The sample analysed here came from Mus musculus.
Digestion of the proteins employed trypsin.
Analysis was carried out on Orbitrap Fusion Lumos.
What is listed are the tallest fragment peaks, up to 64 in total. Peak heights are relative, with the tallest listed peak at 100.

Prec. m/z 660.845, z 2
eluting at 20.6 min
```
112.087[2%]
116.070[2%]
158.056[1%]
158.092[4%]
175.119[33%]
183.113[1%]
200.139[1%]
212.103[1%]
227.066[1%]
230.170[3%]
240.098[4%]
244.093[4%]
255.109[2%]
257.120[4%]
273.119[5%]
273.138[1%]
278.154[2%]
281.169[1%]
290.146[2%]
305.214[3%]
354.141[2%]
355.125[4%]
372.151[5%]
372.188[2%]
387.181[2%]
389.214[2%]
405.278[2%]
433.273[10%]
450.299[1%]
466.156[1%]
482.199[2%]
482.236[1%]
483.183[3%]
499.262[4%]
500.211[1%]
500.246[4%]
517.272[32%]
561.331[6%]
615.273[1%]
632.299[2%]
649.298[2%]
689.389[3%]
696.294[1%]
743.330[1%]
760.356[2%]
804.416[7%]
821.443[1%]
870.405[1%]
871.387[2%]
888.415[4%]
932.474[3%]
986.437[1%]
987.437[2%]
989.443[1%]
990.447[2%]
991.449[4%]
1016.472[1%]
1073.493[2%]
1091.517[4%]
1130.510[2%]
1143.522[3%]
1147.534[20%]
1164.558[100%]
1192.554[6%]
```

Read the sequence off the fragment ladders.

The precursor appears at m/z 660.845 with charge 2+; its neutral mass is 1319.675 Da.

y series, reading in from the C-terminus, initial value water plus a proton (19.018):
y1 175.119: +156.101 = R
y2 290.146: +115.027 = D
y3 389.214: +99.068 = V
y4 517.272: +128.058 = Q
y5 632.299: +115.027 = D
y6 760.356: +128.057 = Q
y7 888.415: +128.059 = Q
Between the last y ion and the whole peptide (MH+): 432.27 = Q with the terminal +304.21

Starting from a proton (1.007), the b series reads from the N-terminus:
b1 433.273: +432.266 = Q with the terminal +304.21
b2 561.331: +128.058 = Q
b3 689.389: +128.058 = Q
b4 804.416: +115.027 = D
b5 932.474: +128.058 = Q
Gap between the last b ion and the whole peptide (MH+, less water): 370.20 = unidentified residues

The matching sequence is (tmtpro)-QQQDQVDR, which has a calculated mass of 1319.675 Da.

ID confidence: confident, 99%
Annotation: 112.09 [imm(R-NH3)]; 158.09 [y1-NH3]; 175.12 [y1]; 273.12 [y2-NH3]; 290.15 [y2]; 305.21 [whole tag]; 372.15 [int. QQD]; 372.19 [y3-NH3]; 389.21 [y3]; 405.28 [a1]; 433.27 [b1]; 499.26 [y4-H2O]; 500.21 [int. QQDQ]; 500.25 [y4-NH3]; 517.27 [y4]; 561.33 [b2]; 615.27 [y5-NH3]; 632.30 [y5]; 689.39 [b3]; 743.33 [y6-NH3]; 760.36 [y6]; 804.42 [b4]; 870.41 [y7-H2O]; 871.39 [y7-NH3]; 888.42 [y7]; 932.47 [b5]